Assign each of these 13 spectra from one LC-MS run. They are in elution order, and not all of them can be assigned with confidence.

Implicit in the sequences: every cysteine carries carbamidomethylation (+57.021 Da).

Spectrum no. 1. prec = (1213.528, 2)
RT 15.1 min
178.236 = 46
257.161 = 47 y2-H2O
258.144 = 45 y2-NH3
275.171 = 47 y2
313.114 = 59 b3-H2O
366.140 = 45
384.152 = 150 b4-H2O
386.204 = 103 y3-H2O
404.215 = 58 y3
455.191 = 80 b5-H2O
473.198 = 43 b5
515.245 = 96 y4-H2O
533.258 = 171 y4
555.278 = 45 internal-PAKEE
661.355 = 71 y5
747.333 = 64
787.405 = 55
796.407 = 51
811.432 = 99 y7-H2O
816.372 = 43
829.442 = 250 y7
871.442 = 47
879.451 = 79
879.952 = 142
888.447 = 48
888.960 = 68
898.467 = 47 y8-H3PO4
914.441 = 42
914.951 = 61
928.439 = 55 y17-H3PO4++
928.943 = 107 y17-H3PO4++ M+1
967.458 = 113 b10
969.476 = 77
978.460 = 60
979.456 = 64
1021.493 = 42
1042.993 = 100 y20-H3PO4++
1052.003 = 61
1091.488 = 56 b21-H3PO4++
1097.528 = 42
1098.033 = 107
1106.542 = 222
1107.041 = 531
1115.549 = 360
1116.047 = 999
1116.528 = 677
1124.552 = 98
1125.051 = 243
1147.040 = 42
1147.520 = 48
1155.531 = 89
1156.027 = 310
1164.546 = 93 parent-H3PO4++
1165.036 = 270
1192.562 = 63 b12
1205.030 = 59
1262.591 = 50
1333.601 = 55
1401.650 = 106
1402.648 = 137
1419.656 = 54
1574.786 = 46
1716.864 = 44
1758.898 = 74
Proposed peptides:
1. ENSAAPSPGRPQS[Phospho]AS[Phospho]PAKEEQK (prob. 0.80)
2. ENSAAPS[Phospho]PGRPQSAS[Phospho]PAKEEQK (prob. 0.15)
The doubt is over which residue is modified.

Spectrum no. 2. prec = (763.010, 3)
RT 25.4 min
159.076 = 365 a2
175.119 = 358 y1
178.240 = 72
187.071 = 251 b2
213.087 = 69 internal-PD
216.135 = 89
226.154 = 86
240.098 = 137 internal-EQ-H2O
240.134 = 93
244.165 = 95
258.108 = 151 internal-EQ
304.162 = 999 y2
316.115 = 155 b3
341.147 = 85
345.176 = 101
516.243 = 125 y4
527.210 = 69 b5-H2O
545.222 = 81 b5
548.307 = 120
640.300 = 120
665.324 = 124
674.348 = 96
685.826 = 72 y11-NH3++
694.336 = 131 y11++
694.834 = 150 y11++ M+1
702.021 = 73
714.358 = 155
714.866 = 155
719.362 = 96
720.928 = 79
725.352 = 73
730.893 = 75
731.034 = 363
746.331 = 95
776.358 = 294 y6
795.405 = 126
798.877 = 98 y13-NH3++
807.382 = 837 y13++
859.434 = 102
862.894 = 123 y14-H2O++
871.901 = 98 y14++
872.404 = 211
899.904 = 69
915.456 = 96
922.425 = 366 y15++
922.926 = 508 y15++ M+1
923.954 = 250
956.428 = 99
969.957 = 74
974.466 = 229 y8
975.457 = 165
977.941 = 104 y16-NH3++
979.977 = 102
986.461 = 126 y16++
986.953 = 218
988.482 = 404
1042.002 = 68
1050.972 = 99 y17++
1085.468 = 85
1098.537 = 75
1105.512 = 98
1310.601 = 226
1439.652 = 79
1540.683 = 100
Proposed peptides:
1. DAEQTEPEQREPTPYPDER (prob. 0.99)
Modifications: none | Share of listed intensity explained: 55%

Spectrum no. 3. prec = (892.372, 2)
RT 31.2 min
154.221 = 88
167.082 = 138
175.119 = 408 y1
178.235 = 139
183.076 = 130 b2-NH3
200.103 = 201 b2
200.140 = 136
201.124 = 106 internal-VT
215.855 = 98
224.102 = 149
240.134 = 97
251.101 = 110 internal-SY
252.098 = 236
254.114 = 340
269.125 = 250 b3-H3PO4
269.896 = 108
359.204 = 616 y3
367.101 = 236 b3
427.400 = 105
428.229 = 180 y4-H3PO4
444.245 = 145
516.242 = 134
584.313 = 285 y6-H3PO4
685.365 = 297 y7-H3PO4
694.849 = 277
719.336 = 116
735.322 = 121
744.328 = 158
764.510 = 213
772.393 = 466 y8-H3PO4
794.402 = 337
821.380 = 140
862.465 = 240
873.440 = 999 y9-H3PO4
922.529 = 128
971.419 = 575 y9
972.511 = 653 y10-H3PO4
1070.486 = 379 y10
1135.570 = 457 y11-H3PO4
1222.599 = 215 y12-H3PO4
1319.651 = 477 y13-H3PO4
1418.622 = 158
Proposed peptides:
1. AQS[Phospho]PSYVTSTGVS[Phospho]PSR (prob. 0.98)
Modifications: phosphorylation on S3 and phosphorylation on S13 | Share of listed intensity explained: 65%

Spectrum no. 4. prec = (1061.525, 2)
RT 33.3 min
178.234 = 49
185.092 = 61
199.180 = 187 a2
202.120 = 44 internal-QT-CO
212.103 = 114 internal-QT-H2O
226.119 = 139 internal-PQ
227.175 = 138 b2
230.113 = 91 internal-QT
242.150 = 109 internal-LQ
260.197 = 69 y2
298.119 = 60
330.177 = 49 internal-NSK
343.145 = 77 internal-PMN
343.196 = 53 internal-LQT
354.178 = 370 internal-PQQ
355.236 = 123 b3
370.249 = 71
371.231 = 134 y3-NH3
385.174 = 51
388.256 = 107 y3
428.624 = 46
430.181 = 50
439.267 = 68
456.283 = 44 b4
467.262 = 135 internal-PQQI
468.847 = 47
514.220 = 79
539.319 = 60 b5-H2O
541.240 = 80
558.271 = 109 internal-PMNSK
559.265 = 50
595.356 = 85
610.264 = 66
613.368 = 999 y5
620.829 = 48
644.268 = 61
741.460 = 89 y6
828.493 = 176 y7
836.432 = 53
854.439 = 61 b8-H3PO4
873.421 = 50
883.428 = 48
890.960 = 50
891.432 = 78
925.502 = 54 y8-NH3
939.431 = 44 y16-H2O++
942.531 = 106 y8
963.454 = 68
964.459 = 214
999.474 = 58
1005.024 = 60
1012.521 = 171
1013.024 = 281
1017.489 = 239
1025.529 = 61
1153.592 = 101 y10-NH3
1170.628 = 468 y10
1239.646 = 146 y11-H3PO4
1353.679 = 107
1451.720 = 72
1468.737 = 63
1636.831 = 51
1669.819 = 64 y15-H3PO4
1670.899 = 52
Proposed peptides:
1. LLQTTNNS[Phospho]PMNSKPQQIK (prob. 0.95)
Modifications: phosphorylation on S8 | Share of listed intensity explained: 62%

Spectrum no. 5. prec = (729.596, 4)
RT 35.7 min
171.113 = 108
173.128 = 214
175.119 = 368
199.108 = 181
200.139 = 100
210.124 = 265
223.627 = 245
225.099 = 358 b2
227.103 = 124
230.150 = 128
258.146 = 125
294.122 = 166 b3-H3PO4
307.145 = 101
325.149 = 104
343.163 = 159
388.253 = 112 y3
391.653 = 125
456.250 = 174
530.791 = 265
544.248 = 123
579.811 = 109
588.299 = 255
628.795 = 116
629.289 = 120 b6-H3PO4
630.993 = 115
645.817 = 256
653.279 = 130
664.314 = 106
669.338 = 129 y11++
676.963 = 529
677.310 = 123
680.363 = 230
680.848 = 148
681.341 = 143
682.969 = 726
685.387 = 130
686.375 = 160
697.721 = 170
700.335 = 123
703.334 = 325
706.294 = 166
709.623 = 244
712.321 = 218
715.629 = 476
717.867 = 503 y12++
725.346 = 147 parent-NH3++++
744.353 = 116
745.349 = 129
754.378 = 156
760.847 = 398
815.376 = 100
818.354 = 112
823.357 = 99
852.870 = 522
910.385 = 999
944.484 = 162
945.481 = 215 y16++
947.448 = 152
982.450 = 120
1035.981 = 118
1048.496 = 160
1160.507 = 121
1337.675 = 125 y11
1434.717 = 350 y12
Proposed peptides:
1. SHS[Phospho]PTHTPTPETKPPTEDELHQQIK (prob. 0.65)
2. SHSPTHT[Phospho]PTPETKPPTEDELHQQIK (prob. 0.10)
3. SHSPTHTPT[Phospho]PETKPPTEDELHQQIK (prob. 0.10)
The doubt is over which residue is modified.

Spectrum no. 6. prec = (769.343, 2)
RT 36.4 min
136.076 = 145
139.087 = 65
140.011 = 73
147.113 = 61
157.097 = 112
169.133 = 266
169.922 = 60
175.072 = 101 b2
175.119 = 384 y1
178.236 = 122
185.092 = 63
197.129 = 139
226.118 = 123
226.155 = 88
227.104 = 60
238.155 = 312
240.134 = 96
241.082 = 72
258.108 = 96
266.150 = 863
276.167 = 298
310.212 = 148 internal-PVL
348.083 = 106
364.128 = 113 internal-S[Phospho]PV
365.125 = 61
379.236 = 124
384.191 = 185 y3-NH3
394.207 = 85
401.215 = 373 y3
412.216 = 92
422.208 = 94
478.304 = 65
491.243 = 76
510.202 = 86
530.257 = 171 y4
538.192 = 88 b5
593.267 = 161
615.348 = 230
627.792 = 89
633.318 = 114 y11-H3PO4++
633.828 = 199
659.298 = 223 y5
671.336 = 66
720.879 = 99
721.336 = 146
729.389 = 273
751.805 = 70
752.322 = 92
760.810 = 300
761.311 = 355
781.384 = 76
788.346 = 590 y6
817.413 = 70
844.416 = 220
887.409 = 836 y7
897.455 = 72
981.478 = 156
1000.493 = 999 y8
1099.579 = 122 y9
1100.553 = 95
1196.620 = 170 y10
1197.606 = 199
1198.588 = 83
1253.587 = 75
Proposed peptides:
1. SSS[Phospho]PVLVEEEPER (prob. 0.98)
Modifications: phosphorylation on S3 | Share of listed intensity explained: 40%

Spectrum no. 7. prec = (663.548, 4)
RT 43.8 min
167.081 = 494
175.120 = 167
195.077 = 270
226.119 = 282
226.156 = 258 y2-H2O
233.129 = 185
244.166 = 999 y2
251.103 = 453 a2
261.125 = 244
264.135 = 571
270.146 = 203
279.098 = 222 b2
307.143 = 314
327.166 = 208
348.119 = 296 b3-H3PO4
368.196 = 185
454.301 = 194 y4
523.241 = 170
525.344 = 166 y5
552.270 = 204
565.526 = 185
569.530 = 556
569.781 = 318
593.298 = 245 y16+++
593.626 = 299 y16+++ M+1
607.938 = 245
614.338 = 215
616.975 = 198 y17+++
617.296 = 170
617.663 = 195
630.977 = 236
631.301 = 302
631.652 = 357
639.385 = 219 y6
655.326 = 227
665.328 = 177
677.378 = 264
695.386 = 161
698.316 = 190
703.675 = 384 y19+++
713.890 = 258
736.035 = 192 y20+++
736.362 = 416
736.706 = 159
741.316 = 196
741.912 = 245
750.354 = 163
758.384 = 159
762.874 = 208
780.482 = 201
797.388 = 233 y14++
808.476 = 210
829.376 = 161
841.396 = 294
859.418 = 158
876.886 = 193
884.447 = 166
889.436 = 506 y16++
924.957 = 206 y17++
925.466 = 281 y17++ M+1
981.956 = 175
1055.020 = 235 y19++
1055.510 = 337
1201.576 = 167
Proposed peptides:
1. DYS[Phospho]PPYAPSHQQYSSSHNAPLPK (prob. 0.80)
2. DYSPPY[Phospho]APSHQQYSSSHNAPLPK (prob. 0.10)
The doubt is over which residue is modified.

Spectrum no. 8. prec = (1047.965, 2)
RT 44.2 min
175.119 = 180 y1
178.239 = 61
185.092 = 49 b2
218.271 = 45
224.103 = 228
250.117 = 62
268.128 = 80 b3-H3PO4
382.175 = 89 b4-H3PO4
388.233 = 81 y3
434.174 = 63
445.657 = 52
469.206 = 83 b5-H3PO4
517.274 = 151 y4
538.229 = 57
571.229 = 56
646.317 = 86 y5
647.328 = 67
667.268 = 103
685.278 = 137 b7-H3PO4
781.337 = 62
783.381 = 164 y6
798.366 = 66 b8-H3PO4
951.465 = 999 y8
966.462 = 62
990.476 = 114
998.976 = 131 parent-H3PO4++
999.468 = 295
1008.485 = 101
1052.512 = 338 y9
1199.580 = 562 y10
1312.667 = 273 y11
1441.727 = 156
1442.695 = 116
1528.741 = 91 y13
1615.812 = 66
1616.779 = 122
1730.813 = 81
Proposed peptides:
1. SPT[Phospho]NSSEIFTPAHEENVR (prob. 0.45)
2. SPTNS[Phospho]SEIFTPAHEENVR (prob. 0.40)
3. S[Phospho]PTNSSEIFTPAHEENVR (prob. 0.10)
The doubt is over which residue is modified.

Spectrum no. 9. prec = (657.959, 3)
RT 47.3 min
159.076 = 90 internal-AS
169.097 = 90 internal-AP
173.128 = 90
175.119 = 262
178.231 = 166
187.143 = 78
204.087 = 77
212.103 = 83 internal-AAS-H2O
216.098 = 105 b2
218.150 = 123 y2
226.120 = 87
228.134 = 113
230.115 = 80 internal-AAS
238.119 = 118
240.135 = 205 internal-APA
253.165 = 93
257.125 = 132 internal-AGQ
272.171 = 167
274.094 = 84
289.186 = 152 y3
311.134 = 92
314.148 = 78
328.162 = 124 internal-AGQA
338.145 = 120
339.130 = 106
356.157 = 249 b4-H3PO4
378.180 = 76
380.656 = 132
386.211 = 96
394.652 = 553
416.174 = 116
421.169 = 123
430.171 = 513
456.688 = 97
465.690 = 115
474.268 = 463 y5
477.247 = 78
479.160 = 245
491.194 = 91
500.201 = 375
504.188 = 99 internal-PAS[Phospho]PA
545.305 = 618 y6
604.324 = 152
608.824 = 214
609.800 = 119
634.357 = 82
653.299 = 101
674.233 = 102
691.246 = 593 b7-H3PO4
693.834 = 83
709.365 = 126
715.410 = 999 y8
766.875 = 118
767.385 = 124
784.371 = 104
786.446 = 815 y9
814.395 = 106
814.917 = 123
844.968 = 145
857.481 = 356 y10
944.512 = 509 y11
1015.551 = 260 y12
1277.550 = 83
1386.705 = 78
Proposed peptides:
1. QSS[Phospho]APAS[Phospho]PAASAAGLAGQAAK (prob. 0.90)
2. QS[Phospho]SAPAS[Phospho]PAASAAGLAGQAAK (prob. 0.10)
The doubt is over which residue is modified.
Modifications: phosphorylation on S3 and phosphorylation on S7 | Share of listed intensity explained: 50%

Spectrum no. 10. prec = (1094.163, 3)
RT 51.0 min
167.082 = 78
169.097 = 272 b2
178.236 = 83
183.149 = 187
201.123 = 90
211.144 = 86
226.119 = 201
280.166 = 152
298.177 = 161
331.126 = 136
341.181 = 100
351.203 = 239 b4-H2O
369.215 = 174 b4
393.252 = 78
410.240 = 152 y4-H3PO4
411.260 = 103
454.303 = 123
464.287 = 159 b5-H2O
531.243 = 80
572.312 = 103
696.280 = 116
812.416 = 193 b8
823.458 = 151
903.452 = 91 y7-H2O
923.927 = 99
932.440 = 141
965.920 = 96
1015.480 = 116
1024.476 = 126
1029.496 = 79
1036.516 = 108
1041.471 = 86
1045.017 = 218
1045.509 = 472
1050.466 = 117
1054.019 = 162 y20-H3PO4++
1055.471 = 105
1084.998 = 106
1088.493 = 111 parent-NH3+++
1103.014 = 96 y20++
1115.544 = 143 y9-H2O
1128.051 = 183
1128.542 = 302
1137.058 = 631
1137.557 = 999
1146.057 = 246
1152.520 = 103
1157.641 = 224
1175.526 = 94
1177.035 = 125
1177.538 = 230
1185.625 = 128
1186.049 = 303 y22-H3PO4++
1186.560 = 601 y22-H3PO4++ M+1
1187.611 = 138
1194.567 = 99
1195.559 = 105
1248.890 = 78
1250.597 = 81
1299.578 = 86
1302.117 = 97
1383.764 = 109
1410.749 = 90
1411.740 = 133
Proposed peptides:
1. APISLSQDPS[Phospho]PPLNGSTTSCGPDRRTPS[Phospho]PK (prob. 0.40)
2. APISLSQDPS[Phospho]PPLNGSTTSCGPDRRT[Phospho]PSPK (prob. 0.10)
The doubt is over which residue is modified.

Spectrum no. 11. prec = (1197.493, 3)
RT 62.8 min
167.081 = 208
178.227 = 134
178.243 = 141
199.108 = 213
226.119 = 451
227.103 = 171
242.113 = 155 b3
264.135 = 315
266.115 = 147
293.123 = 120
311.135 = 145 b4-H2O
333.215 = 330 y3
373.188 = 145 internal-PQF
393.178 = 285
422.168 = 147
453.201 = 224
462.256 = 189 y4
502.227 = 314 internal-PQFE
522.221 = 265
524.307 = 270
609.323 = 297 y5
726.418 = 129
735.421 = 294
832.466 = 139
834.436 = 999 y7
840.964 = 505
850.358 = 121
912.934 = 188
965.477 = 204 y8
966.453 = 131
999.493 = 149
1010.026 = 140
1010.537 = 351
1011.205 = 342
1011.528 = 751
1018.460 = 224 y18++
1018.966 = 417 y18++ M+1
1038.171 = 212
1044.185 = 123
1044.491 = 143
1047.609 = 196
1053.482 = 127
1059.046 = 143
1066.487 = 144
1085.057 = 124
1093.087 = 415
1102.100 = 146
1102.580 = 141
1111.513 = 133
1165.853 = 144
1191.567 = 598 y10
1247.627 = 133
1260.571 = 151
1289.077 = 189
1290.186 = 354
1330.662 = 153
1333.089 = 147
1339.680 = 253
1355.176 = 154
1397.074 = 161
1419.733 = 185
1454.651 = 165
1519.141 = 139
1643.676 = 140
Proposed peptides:
1. GPSSQEDESGGLEDS[Phospho]PDRGACSTPEMPQFESVK (prob. 0.50)
2. GPSSQEDES[Phospho]GGLEDSPDRGACSTPEMPQFESVK (prob. 0.15)
3. GPSS[Phospho]QEDESGGLEDSPDRGACSTPEMPQFESVK (prob. 0.10)
4. GPSSQEDESGGLEDSPDRGACST[Phospho]PEMPQFESVK (prob. 0.05)
The doubt is over which residue is modified.

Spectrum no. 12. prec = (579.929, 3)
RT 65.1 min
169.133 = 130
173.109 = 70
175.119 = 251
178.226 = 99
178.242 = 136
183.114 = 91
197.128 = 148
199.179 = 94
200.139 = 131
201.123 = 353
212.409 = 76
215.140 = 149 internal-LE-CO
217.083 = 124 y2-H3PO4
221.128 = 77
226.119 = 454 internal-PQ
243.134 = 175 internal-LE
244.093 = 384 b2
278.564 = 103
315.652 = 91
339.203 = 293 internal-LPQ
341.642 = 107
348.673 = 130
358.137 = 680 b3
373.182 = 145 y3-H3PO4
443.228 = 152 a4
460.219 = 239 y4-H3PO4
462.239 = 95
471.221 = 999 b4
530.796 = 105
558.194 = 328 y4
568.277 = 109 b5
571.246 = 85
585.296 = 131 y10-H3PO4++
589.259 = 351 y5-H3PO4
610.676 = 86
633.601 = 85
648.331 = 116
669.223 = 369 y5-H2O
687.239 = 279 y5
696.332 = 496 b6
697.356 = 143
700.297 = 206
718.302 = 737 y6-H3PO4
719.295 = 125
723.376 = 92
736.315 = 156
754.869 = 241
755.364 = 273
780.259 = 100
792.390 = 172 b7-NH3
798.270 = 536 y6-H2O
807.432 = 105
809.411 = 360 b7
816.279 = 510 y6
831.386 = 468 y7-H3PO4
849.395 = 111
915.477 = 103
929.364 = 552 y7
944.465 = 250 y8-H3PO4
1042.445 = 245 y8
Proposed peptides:
1. DQNLPQILEESRS[Phospho]E (prob. 0.85)
2. DQNLPQILEES[Phospho]RSE (prob. 0.10)
The doubt is over which residue is modified.
Modifications: phosphorylation on S13 | Share of listed intensity explained: 69%

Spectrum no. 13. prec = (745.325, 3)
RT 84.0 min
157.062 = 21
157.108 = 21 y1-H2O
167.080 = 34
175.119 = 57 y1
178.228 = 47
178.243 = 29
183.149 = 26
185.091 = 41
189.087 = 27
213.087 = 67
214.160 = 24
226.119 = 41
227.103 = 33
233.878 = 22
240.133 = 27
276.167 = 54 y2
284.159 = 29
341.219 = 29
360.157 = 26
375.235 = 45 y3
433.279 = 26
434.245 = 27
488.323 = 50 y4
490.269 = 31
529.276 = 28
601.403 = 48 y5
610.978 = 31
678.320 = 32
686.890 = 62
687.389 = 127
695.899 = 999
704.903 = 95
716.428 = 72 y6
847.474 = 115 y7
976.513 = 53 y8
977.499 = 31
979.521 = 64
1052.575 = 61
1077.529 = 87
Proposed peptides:
1. QSLNS[Phospho]PS[Phospho]PGETEMDLLVTR (prob. 0.55)
2. QS[Phospho]LNSPS[Phospho]PGETEMDLLVTR (prob. 0.15)
3. QS[Phospho]LNS[Phospho]PSPGETEMDLLVTR (prob. 0.10)
4. QSLNS[Phospho]PSPGET[Phospho]EMDLLVTR (prob. 0.05)
The doubt is over which residue is modified.

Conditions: The sample comes from Mus musculus. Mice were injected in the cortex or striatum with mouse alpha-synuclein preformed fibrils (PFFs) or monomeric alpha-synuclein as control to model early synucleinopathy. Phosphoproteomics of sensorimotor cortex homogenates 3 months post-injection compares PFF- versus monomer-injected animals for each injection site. The sample: strain: C57; material: sensorimotor cortex homogenate; treatment: monomeric alpha-synuclein (control); time: 3 months post-injection; extract: phosphopeptide enrichment (PolyMAC). Digested with trypsin. The fragmentation method was HCD, and the measurements were made on Orbitrap Fusion Lumos.